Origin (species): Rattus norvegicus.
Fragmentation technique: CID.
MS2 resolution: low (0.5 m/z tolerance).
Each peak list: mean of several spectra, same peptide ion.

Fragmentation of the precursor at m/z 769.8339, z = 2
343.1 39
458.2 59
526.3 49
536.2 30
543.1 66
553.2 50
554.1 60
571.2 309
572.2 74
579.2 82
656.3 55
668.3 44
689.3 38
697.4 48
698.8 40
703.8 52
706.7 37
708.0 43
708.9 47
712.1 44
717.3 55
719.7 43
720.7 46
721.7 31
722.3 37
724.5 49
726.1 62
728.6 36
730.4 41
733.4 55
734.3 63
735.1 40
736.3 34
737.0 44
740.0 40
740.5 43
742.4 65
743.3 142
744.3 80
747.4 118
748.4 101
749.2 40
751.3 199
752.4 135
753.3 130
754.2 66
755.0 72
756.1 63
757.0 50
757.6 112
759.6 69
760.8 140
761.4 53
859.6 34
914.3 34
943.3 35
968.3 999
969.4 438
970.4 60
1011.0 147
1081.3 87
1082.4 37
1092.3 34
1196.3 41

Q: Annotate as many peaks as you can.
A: b3 at 343.1; b4 at 458.2; b5-H2O at 553.2; b5-NH3 at 554.1; b5 at 571.2; b5 isotope at 572.2; y5 at 579.2; b6 at 668.3; precursor-H2O 2+ at 760.8; b8-NH3 at 943.3; y8 at 968.3; y8 isotope at 969.4; y9 at 1081.3; y9 isotope at 1082.4

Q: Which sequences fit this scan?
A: DLNDLPEYSDDSR
Match confidence: almost certain, 99%
Close rivals: none